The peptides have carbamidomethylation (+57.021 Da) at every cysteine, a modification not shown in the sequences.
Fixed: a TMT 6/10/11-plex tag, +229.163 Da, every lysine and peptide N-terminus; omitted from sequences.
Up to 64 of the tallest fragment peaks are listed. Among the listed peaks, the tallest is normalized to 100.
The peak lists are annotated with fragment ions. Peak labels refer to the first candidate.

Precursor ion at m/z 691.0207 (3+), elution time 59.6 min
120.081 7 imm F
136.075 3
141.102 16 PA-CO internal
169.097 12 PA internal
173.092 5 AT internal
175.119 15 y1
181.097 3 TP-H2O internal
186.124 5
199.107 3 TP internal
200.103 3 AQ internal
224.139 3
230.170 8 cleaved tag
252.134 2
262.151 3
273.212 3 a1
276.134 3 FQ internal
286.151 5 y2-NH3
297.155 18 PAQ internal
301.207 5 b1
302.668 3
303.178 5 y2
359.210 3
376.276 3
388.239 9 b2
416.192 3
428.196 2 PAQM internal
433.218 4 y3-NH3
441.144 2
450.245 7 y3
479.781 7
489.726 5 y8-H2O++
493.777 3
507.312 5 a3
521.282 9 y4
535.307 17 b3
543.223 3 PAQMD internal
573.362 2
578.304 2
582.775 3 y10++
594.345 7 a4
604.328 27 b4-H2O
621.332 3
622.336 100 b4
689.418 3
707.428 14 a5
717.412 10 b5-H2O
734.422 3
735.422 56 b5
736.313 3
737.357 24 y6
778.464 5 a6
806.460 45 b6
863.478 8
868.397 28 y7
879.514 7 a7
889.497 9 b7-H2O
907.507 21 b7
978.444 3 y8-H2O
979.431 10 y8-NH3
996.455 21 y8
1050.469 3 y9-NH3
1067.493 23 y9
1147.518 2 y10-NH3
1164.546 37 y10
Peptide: ASFSLATPAQMDTAFQR (prob. 98%)
Modified residues: only the fixed ones | Calculated mass: 2070.0407 Da | Precursor mass error: -0.2 ppm | Bond coverage: 15 of 16 | From protein: Kynurenine/alpha-aminoadipate aminotransferase, mitochondrial (Aadat, Q9WVM8) | Location: 400-416 | Neutral mass: 2070.040 Da | Residues whose order the peaks leave open: D12-T13

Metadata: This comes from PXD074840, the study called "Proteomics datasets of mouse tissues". Organism of origin: Mus musculus. Sample conditions: strain: C57BL/6N; sex: male and female mixed in TMT set. The protease here was trypsin. Fragmentation by HCD; spectra measured on Orbitrap Exploris 240.